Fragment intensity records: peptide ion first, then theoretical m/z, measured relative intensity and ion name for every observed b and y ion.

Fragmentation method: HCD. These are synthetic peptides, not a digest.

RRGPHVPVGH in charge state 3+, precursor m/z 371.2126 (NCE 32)
156.0768	100	y(1)
213.0982	36	y(2)
302.6750	26	b(5)++
312.1666	10	y(3)
352.2092	32	b(6)++
400.7355	24	b(7)++
409.2194	13	y(4)
450.2697	16	b(8)++
478.7805	23	b(9)++
604.3427	5	b(5)

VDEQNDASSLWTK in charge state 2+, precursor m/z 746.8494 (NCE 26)
147.1128	46	y(1)
215.1026	48	b(2)
248.1605	67	y(2)
344.1452	22	b(3)
434.2398	69	y(3)
472.2038	24	b(4)
575.2804	29	y(10)++
634.3559	41	y(5)
639.8017	39	y(11)++
721.3879	80	y(6)
792.4250	69	y(7)
907.4520	60	y(8)
1021.4949	100	y(9)

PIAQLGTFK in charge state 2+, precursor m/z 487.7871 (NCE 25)
147.1128	15	y(1)
211.1441	36	b(2)
282.1812	7	b(3)
294.1812	5	y(2)
395.2289	2	y(3)
410.2398	6	b(4)
439.2607	4	y(8)++
452.2504	9	y(4)
523.3239	3	b(5)
565.3344	8	y(5)
693.3930	10	y(6)
764.4301	100	y(7)
877.5142	19	y(8)

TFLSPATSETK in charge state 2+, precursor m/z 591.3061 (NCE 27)
147.1128	1	y(1)
248.1605	4	y(2)
249.1234	94	b(2)
362.2074	23	b(3)
367.1900	18	y(7)++
377.2031	2	y(3)
410.7060	4	y(8)++
449.2395	14	b(4)
464.2351	3	y(4)
467.2480	2	y(9)++
540.7822	1	y(10)++
565.2828	5	y(5)
636.3199	3	y(6)
733.3727	89	y(7)
820.4047	87	y(8)
933.4888	100	y(9)
1080.5571	1	y(10)

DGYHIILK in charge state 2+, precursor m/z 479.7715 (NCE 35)
147.1128	100	y(1)
173.0557	7	b(2)
260.1969	45	y(2)
312.2156	29	y(5)++
350.1767	3	b(6)++
373.2809	24	y(3)
393.7473	14	y(6)++
422.2580	35	y(7)++
473.1779	66	b(4)
486.3650	22	y(4)
586.2620	66	b(5)
623.4239	31	y(5)
699.3461	43	b(6)
786.4872	5	y(6)
812.4301	8	b(7)

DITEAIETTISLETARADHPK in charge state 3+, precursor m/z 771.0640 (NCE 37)
147.1128	22	y(1)
229.1183	50	b(2)
244.1656	100	y(2)
330.1660	19	b(3)
381.2245	24	y(3)
459.2086	8	b(4)
530.2457	17	b(5)
612.8202	8	y(11)++
719.8860	10	y(13)++
770.4099	23	y(14)++
834.9312	22	y(15)++
891.4733	18	y(16)++
895.4744	19	y(8)
926.9918	12	y(17)++
1024.5171	17	y(9)
1137.6011	15	y(10)
1224.6332	41	y(11)
1337.7172	15	y(12)
1438.7649	7	y(13)
1539.8125	13	y(14)

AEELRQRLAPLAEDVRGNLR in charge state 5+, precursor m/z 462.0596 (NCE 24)
175.1190	2	y(1)
201.0870	4	b(2)
288.2030	1	y(2)
308.1879	2	y(5)++
320.1737	1	y(8)+++
332.8577	1	b(8)+++
343.8527	4	y(9)+++
356.5367	20	b(9)+++
357.7221	51	y(6)++
388.8876	6	b(10)+++
413.8983	2	y(11)+++
415.2356	26	y(7)++
426.5823	1	b(11)+++
442.2408	1	b(7)++
450.2614	1	b(12)+++
459.2674	1	y(4)
479.7569	54	y(8)++
498.7829	1	b(8)++
515.2755	83	y(9)++
527.3057	21	y(14)+++
534.3015	100	b(9)++
571.8174	7	y(10)++
582.8278	3	b(10)++
620.3439	2	y(11)++
639.3699	49	b(11)++
674.8884	19	b(12)++
739.4097	1	b(13)++

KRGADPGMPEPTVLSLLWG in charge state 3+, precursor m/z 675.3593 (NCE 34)
262.1186	100	y(2)
264.6481	2	b(5)++
285.2033	1	b(2)
341.6852	2	b(7)++
375.2027	5	y(3)
407.2054	24	b(8)++
413.2619	1	b(4)
520.2531	8	b(10)++
528.2889	44	b(5)
619.3033	18	b(12)++
625.3416	1	b(6)
668.8375	35	b(13)++
682.3631	4	b(7)
725.3796	24	b(14)++
768.8956	37	b(15)++
813.4036	23	b(8)
825.4376	36	b(16)++
881.9797	30	b(17)++
1039.4989	9	b(10)